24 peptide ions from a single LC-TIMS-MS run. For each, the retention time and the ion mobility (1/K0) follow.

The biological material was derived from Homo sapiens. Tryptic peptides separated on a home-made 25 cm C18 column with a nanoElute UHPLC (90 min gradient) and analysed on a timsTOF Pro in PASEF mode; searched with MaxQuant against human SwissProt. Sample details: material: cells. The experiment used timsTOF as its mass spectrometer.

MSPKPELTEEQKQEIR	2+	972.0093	18.1	1.170
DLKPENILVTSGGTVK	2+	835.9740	47.1	1.095
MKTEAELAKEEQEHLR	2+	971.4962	20.3	1.229
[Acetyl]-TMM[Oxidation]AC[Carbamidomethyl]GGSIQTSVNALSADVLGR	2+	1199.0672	61.9	1.277
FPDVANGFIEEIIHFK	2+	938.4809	81.1	1.171
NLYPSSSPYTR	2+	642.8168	29.2	0.948
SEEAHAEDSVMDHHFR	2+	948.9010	17.7	1.149
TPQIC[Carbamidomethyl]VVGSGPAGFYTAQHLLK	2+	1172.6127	65.9	1.324
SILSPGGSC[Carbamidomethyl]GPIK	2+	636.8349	36.4	0.935
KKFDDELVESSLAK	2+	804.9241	31.6	1.074
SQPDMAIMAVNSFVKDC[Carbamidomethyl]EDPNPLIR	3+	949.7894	79.9	1.022
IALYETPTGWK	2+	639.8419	52.3	0.960
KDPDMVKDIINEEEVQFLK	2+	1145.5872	72.6	1.267
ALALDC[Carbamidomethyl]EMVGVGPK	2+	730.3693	53.3	1.024
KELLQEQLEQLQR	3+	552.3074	45.5	0.810
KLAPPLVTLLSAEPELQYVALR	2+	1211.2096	87.6	1.341
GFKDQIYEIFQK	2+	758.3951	62.4	1.049
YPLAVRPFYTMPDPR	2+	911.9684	61.0	1.148
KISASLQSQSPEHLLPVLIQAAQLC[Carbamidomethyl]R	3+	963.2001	77.7	1.047
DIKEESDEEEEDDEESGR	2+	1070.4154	10.7	1.148
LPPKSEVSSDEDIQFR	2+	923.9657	32.7	1.127
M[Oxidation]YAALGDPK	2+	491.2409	18.8	0.847
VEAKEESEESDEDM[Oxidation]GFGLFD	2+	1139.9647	58.6	1.172
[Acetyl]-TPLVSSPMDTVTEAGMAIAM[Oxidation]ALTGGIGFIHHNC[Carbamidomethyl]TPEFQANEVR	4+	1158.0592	88.9	1.242